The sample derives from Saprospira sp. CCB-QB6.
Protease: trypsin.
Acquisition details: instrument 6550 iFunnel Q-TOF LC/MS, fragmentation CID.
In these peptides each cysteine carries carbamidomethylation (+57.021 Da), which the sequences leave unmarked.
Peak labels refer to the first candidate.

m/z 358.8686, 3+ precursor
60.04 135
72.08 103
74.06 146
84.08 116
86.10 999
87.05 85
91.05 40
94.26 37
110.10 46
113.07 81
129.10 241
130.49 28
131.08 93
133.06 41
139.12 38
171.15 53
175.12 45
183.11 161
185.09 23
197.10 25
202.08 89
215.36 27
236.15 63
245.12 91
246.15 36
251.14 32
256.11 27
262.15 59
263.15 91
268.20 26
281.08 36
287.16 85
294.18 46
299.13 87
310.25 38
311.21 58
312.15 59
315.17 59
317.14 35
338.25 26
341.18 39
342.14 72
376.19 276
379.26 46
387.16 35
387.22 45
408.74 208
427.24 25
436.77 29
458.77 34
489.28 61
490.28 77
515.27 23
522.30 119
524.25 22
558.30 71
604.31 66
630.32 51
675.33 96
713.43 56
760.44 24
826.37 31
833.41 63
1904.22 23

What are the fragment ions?
  175.12 y1
  262.15 y2
  376.19 y3
  489.28 y4
  604.31 y5
  675.33 y6
  833.41 y8
  236.15 b5 2+
  245.12 y2-NH3
  311.21 b3-H2O
  60.04 imm S
  84.08 imm K-NH3
  86.10 imm L/I
  87.05 imm N

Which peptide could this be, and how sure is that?
LKSAAS[Formyl]LNSR (confidence 90%)

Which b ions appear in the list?
b5.